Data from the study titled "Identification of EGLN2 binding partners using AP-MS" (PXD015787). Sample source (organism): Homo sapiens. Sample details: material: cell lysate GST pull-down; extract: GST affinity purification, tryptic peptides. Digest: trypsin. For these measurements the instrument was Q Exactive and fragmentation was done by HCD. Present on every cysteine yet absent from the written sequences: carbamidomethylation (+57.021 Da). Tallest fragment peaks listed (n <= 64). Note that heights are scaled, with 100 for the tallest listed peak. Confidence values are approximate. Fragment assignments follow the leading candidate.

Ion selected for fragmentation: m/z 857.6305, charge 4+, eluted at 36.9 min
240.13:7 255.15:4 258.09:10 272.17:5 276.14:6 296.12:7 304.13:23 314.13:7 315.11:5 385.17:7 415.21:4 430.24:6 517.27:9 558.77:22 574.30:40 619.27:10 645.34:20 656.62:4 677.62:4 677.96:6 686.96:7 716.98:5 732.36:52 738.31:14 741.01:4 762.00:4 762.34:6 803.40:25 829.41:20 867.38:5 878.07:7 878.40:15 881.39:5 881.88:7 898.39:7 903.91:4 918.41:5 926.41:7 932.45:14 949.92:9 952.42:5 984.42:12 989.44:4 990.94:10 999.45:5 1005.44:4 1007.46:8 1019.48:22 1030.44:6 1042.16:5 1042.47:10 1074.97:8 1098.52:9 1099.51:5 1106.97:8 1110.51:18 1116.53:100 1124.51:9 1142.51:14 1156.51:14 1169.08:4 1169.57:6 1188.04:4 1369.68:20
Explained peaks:
- y2, 272.17
- y4, 430.24
- y5, 517.27
- y6, 574.30
- y7, 645.34
- y8, 732.36
- y9, 803.40
- y10, 932.45
- y11, 1019.48
- y12, 1116.53
- y12++, 558.77
- y15, 1369.68
- y20++, 1007.46
- y23++, 1169.08
- b3, 304.13
- b16++, 949.92
- b19++, 1106.97
- b20++, 1156.51
- y2-NH3, 255.15
- y12-H2O, 1098.52
- y12-NH3, 1099.51
- b3-CH4SO, 240.13
- a3, 276.14
- int. PC, 258.09
- int. PSE-H2O, 296.12
- int. PSE, 314.13
- int. CPG, 315.11
- int. PSEA, 385.17
Best hit: M[+15.9949]GVESYLPCPLLPSYHCPGVPSEASAGSGTPR + a calcium ion in place of two protons (+37.947 Da) (site open) (high)
Taxon: Homo sapiens